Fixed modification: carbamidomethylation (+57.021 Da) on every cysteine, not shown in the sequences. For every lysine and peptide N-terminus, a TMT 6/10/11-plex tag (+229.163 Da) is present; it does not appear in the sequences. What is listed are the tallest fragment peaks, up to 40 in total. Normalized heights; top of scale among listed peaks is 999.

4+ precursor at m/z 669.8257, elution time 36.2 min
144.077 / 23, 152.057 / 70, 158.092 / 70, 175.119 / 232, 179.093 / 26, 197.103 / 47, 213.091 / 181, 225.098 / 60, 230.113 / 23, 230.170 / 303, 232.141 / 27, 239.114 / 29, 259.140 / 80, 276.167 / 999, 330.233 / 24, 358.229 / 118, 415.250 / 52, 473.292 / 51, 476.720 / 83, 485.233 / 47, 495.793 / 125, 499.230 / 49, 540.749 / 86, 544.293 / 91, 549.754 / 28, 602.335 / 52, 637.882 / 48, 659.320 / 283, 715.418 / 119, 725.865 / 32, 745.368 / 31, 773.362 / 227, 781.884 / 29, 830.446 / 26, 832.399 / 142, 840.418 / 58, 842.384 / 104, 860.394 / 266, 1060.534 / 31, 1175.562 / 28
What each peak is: 175.12 y1+ | 276.17 y2+ | 495.79 y6++ | 725.87 y10++ | 840.42 y12++ | 358.23 b1+ | 415.25 b2+ | 544.29 b3+ | 659.32 b4+ | 773.36 b5+ | 860.39 b6+ | 499.23 b7++ | 549.75 b8++ | 158.09 y1-NH3+ | 259.14 y2-NH3+ | 842.38 b6-H2O+ | 540.75 b8-H2O++ | 330.23 a1+ | 745.37 a5+ | 832.40 a6+ | 197.10 int(SH-CO) | 225.10 int(SH) | 230.11 int(TQ) | 239.11 int(HT) | 473.29 int(KD) | 602.34 int(EKD) | 715.42 int(DLEK) | 230.17 tag ion
Candidate: QGEDNSHTQDTEDLEKDTR, 0.99
Mods: only the fixed ones; Elemental formula: C102[13C]8H176N30[15N]2O45; Precursor mass error: +2.3 ppm; Bonds covered: 12 of 18; Organism: Mus musculus; Measured neutral mass: 2675.274 Da; Order not fixed by the main ion series: D10-D13, L14-D17

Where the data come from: organism=Mus musculus. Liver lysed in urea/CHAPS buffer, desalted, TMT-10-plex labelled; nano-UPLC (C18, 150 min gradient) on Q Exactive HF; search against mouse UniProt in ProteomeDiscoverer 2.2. Sample details: material: liver. Enzyme used for proteolysis: trypsin. Instrument | Q Exactive HF.